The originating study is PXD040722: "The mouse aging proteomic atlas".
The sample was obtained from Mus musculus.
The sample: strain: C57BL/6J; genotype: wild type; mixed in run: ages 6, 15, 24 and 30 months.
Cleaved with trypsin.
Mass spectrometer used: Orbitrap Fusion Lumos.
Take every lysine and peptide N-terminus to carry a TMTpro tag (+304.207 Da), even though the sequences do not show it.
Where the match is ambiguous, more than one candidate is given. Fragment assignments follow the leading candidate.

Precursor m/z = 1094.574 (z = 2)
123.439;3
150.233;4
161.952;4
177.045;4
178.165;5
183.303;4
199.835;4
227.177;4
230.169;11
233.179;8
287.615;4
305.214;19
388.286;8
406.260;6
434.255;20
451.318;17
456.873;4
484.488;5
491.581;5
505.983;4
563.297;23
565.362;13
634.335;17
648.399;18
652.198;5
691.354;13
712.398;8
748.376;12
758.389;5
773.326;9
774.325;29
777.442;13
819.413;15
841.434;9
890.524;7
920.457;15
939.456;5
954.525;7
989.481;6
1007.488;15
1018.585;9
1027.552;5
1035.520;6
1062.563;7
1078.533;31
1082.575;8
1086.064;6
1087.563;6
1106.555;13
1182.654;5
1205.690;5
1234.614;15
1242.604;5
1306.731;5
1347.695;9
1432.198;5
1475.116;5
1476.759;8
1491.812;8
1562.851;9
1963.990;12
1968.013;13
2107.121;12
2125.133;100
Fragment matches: 305.21 whole tag | 406.26 a1 | 434.26 b1 | 451.32 y1 | 563.30 b2 | 565.36 y2 | 634.34 b3 | 648.40 y3-CH4SO | 691.35 b4 | 712.40 y3 | 748.38 b5 | 777.44 y4-CH4SO | 819.41 b6 | 841.43 y4 | 890.52 y5-CH4SO | 920.46 b7 | 954.53 y5 | 989.48 b8-H2O | 1007.49 b8 | 1018.59 y6-CH4SO | 1062.56 parent-CH4SO++ | 1082.58 y6 | 1086.06 parent-NH3++ | 1106.56 b9 | 1234.61 b10 | 1347.70 b11 | 1476.76 b12
Suggested sequence: EEAGGATSVQIEM(ox)NK - 0.99
Elemental formula: C79[13C]14H156N20[15N]4O33S
Theoretical neutral mass: 2187.1338 Da
Matched intensity: 47%
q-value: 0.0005
Cleavage: one end was not made by the enzyme